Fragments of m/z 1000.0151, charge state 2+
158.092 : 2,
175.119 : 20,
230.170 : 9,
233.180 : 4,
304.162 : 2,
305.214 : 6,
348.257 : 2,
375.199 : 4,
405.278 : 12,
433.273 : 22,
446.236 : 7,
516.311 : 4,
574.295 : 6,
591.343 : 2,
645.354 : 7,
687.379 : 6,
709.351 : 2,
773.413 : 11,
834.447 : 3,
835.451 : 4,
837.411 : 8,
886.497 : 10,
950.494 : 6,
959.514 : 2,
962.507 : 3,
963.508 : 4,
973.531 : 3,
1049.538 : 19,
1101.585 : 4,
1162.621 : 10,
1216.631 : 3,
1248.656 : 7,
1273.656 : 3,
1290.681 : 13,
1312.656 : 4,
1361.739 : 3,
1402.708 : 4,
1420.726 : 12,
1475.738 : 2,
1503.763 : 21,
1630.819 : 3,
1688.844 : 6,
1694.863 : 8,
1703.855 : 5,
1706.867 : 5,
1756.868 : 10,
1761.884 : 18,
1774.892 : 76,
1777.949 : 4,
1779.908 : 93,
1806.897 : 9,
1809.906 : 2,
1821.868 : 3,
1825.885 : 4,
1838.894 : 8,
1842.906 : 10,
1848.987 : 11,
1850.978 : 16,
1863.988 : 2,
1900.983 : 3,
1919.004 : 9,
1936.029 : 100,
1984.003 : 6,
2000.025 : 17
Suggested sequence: (+304.21)-QM(+15.99)EQISQFLQAAER (prob. 0.99)
Molecular formula: C79[13C]7H140N22[15N]2O28S
Calculated monoisotopic mass: 1998.0165 Da
Mass error: -0.4 ppm
Backbone bonds with an ion: 12 of 13
Organism: Homo sapiens
Measured neutral mass: 1998.016 Da
Assigned peaks: 175.119 (y1+) | 304.162 (y2+) | 375.199 (y3+) | 446.236 (y4+) | 574.295 (y5+) | 687.379 (y6+) | 834.447 (y7+) | 962.507 (y8+) | 1049.538 (y9+) | 1162.621 (y10+) | 1290.681 (y11+) | 433.273 (b1+) | 709.351 (b3+) | 837.411 (b4+) | 950.494 (b5+) | 1312.656 (b8+) | 158.092 (y1-NH3+) | 1273.656 (y11-NH3+) | 1402.708 (y12-NH3+) | 516.311 (b2-CH4SO+) | 645.354 (b3-CH4SO+) | 773.413 (b4-CH4SO+) | 886.497 (b5-CH4SO+) | 973.531 (b6-CH4SO+) | 1101.585 (b7-CH4SO+) | 1248.656 (b8-CH4SO+) | 1361.739 (b9-CH4SO+) | 1806.897 (b13-H2O+) | 405.278 (a1+) | 305.214 (cleaved tag)

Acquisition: The sample was sourced from Homo sapiens. The study seeks molecular signatures of myocardial recovery (reverse remodeling) after left ventricular assist device support in heart failure. Paired pre- and post-LVAD myocardial samples from responders and non-responders, plus non-failing control hearts, were profiled by RNA-seq and TMT proteomics and phosphoproteomics, with follow-up in rodent cardiomyocytes and engineered heart tissues. Digest: trypsin. The measurements were made on Q Exactive HF-X. Multiply charged fragments may be listed at their singly charged m/z, since the data were charge-deconvoluted.